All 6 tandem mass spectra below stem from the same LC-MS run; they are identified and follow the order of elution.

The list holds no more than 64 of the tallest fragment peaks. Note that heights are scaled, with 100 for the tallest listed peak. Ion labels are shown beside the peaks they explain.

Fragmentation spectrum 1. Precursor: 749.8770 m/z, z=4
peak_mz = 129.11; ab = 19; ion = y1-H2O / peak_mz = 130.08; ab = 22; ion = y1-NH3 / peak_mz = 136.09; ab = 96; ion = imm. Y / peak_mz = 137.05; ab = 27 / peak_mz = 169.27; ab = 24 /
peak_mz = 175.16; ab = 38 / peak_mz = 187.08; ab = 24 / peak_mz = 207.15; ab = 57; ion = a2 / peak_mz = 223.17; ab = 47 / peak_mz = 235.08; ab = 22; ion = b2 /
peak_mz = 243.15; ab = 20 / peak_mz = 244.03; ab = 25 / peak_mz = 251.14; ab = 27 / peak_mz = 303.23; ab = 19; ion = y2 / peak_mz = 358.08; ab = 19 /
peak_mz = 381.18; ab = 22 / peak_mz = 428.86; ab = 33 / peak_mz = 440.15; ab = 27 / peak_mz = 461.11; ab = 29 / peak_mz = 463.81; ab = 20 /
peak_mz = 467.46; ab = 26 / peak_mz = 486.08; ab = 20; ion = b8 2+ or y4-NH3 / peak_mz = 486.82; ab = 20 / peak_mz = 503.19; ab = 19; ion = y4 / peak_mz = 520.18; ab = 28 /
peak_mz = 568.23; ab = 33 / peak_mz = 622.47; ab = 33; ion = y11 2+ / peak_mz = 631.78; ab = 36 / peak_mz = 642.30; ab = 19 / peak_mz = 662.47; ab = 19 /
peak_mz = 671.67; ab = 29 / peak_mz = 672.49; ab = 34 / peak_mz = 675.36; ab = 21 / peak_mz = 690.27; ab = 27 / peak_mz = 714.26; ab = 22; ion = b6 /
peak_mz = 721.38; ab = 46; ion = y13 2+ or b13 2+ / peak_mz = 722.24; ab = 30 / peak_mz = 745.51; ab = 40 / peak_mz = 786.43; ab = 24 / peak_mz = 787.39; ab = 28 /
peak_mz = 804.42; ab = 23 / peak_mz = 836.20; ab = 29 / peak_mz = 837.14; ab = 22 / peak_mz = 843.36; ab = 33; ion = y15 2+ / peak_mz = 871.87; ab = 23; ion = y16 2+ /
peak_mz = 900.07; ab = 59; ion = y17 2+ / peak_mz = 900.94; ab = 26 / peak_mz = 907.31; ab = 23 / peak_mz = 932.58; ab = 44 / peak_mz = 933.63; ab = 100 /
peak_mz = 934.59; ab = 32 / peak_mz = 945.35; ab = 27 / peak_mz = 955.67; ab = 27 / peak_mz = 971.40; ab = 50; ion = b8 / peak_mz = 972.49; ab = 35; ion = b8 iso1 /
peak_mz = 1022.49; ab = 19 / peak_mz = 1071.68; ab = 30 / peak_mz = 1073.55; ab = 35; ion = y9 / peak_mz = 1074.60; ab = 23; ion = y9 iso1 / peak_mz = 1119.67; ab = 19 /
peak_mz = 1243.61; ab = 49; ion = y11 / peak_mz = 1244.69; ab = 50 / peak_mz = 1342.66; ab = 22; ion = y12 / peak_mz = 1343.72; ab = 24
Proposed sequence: AYGWHVQEVQGGENVVGIEQALEEARK [confident]

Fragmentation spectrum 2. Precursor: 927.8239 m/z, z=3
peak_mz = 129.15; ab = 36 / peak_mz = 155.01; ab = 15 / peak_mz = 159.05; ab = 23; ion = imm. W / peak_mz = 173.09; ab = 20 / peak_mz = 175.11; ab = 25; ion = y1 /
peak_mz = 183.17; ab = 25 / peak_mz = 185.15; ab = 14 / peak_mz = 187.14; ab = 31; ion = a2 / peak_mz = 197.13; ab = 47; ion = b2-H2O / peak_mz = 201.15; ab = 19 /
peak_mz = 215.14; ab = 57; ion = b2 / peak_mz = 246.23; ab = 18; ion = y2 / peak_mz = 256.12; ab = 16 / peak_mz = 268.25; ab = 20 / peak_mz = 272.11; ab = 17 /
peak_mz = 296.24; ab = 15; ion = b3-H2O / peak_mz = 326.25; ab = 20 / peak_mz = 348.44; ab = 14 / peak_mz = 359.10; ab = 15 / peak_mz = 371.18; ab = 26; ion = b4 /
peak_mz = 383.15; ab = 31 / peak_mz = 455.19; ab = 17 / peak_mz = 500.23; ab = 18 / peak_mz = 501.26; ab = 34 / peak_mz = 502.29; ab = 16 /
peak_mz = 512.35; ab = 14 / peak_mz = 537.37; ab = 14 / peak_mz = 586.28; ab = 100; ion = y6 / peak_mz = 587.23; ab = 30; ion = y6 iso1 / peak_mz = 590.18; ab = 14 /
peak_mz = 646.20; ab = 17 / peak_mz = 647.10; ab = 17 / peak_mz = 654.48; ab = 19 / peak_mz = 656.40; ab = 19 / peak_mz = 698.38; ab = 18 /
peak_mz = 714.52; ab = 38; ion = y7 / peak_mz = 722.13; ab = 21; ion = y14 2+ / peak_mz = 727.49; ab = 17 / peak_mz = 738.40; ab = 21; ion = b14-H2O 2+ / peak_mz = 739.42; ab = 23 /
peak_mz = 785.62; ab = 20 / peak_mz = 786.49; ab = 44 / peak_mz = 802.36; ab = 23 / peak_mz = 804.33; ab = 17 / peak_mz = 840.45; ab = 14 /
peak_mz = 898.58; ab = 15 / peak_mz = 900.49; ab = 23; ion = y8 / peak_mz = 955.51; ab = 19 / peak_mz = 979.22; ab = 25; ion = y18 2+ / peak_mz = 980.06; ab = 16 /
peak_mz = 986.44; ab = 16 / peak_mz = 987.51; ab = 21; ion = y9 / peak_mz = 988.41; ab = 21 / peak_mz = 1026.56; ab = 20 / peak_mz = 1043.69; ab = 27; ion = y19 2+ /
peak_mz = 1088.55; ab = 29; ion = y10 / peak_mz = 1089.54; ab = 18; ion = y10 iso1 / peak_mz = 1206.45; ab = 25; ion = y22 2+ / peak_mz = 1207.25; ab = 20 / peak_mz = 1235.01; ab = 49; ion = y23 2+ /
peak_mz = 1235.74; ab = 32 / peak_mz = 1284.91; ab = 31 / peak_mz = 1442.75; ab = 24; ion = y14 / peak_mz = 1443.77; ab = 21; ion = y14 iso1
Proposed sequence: ITVGPLDEWSLKPGTVTSWQPTAAAR [confident]

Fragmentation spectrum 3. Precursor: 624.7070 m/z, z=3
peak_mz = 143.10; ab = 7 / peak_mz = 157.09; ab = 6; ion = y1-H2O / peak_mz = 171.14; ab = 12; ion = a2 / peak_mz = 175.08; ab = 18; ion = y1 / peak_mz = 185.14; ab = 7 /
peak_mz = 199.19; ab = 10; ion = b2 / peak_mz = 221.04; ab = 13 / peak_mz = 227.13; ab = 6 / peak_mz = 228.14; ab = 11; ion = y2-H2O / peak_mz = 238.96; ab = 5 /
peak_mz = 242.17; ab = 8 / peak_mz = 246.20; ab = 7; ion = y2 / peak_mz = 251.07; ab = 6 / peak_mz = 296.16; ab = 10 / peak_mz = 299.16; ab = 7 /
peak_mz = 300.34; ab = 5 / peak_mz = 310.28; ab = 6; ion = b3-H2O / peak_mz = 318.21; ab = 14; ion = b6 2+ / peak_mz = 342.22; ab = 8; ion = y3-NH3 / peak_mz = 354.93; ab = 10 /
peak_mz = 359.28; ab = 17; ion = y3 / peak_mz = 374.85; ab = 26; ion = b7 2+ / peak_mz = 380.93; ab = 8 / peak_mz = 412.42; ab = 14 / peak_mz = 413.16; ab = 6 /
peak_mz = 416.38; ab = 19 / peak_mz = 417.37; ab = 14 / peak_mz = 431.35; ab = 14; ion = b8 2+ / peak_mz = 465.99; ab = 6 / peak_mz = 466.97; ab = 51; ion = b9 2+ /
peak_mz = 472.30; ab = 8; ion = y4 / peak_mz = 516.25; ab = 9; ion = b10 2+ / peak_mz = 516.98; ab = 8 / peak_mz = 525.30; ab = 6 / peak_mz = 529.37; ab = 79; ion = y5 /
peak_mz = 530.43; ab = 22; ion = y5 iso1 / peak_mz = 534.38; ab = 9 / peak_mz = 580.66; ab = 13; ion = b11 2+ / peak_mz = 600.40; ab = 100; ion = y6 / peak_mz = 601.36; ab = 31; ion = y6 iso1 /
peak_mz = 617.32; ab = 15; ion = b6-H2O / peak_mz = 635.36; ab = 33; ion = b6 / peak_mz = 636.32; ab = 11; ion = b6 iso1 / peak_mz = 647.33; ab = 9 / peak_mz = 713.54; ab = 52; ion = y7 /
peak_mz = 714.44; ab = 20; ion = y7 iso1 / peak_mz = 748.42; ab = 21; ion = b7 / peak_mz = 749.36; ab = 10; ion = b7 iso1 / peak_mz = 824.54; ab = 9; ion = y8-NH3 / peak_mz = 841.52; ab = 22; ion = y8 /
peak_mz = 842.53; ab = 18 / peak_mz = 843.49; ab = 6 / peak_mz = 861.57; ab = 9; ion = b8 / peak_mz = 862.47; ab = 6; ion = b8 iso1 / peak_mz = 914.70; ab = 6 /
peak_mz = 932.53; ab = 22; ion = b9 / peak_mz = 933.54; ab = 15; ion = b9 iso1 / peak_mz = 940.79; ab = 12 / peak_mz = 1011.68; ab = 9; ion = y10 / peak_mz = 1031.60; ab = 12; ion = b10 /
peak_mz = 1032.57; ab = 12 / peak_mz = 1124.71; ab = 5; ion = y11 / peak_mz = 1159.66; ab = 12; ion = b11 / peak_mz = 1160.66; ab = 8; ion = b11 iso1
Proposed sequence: TPEGLHIIAVQIAGLIAR [confident]

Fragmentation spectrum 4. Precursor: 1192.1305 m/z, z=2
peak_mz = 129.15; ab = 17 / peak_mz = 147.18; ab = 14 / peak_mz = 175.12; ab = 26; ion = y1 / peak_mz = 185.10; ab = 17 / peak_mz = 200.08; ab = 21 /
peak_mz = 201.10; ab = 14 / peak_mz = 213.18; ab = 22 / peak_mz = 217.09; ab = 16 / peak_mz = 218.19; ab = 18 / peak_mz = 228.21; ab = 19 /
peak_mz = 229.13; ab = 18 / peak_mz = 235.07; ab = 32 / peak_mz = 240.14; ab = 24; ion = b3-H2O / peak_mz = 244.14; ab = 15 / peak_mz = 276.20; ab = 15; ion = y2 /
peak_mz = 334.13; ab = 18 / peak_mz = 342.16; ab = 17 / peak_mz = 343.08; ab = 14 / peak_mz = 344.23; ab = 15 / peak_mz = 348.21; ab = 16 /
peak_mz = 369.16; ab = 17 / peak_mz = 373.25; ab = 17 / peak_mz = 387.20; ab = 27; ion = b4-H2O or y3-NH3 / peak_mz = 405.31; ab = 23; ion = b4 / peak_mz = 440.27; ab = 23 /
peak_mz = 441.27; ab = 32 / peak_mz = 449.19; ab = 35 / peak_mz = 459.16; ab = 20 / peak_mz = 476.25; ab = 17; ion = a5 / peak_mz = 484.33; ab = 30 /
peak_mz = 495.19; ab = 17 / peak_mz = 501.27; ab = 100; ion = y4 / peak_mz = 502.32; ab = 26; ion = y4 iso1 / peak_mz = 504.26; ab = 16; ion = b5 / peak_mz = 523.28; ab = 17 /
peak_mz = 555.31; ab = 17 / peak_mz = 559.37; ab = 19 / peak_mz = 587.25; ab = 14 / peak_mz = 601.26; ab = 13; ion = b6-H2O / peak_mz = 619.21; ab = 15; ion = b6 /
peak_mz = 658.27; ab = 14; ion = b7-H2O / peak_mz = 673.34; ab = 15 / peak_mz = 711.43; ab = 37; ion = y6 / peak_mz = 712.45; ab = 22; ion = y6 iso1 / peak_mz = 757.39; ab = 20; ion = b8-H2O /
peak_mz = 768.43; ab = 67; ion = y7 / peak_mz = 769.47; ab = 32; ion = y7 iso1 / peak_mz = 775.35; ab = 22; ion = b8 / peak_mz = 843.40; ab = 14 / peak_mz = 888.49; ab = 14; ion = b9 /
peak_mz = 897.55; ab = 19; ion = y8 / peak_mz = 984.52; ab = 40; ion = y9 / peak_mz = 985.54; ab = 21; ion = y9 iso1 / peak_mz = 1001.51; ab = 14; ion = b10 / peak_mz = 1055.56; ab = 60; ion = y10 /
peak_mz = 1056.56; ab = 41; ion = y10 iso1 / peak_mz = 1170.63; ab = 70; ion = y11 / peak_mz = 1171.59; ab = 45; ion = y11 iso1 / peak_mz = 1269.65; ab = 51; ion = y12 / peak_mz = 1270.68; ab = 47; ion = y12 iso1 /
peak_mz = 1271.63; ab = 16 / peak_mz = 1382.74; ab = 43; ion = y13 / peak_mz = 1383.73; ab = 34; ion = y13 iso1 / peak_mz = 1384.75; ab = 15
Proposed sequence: GLSM[Oxidation]VDGVLLLVDASEGPLPQTR [confident]

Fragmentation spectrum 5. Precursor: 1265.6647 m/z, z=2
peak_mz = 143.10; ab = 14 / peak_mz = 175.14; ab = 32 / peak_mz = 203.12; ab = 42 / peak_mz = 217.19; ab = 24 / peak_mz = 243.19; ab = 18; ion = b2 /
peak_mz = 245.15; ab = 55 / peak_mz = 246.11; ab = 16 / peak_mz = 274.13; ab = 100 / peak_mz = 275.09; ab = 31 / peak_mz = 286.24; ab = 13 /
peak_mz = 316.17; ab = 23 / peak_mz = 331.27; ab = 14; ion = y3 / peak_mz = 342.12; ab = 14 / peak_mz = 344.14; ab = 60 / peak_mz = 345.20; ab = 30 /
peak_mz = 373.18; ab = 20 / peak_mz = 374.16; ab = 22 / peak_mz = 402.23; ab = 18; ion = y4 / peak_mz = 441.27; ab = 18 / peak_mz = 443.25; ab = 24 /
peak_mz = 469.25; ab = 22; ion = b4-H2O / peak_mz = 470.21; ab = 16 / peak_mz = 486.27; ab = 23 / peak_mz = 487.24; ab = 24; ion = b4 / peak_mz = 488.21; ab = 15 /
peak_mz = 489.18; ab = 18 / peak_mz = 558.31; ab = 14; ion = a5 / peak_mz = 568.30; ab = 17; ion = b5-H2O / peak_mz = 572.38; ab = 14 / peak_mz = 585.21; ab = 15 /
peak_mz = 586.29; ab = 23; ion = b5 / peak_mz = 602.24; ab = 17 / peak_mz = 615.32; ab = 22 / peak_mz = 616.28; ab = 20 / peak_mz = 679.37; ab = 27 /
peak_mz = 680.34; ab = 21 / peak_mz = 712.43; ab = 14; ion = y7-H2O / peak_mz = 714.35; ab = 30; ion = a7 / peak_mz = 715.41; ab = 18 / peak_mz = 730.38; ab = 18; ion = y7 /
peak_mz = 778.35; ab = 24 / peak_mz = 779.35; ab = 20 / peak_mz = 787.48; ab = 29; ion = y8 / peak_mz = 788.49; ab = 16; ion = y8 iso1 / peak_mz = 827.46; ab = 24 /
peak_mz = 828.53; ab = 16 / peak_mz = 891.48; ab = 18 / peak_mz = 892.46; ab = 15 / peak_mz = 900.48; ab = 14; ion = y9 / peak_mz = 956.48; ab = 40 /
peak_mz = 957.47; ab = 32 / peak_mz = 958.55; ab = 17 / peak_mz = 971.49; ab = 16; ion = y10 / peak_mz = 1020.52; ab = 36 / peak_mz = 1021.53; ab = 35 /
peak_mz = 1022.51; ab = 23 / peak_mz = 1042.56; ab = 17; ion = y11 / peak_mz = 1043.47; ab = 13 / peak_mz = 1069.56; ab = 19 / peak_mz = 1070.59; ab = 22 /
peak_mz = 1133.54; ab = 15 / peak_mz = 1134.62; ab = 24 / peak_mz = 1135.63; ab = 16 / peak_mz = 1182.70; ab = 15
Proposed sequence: ELPFVVGTEVC[Carbamidomethyl]GTVAAIGNDVAALK [fairly confident]

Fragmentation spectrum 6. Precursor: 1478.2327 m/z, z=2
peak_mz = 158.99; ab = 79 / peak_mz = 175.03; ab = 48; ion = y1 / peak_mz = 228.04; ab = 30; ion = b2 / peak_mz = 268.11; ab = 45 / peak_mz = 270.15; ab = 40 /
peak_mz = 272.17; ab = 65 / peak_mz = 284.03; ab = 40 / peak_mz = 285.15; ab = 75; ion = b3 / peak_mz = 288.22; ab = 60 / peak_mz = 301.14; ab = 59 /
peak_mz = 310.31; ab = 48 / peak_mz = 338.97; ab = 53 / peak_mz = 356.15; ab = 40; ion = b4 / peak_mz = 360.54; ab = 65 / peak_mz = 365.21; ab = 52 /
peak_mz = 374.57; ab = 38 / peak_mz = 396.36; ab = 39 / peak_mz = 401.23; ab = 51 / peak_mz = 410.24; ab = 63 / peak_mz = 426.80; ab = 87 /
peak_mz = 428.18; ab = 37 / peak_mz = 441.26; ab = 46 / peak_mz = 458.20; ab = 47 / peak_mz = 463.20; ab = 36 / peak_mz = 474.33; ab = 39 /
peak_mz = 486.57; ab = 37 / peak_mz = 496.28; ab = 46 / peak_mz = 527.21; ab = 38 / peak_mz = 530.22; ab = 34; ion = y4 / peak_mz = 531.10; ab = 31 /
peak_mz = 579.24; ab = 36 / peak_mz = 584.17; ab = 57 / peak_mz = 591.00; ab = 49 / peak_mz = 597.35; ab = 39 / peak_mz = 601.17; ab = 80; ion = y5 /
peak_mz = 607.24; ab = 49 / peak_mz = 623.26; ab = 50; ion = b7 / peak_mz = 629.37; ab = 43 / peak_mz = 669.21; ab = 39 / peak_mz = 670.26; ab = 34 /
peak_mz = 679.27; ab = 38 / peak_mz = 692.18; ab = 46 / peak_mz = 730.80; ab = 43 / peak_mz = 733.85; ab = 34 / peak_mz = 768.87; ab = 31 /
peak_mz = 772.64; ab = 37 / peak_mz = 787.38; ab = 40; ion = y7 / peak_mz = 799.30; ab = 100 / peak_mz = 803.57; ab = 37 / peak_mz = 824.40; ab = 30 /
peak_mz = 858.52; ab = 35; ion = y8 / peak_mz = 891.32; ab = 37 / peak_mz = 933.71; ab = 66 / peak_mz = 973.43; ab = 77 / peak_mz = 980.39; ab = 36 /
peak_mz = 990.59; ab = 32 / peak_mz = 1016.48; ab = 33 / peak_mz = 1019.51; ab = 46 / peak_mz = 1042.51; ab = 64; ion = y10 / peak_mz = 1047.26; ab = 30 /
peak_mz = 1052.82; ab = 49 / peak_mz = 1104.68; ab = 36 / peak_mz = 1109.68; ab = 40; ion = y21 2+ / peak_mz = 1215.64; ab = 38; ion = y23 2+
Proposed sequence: NLGAAVPDPGEFTDEDTALLAAADALLER [fairly confident]

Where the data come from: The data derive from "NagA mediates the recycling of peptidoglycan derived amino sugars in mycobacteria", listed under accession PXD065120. The sample comes from Mycolicibacterium smegmatis. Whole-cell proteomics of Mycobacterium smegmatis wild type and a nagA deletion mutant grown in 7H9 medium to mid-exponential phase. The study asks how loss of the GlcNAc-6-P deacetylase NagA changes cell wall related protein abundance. The sample: material: whole cells; medium: Middlebrook 7H9; time: mid-exponential phase (OD600 0.8); genotype: nagA deletion mutant. Enzyme used for proteolysis: trypsin. Spectrometer: Orbitrap Fusion. Expect fragment mass errors of up to 0.5 m/z.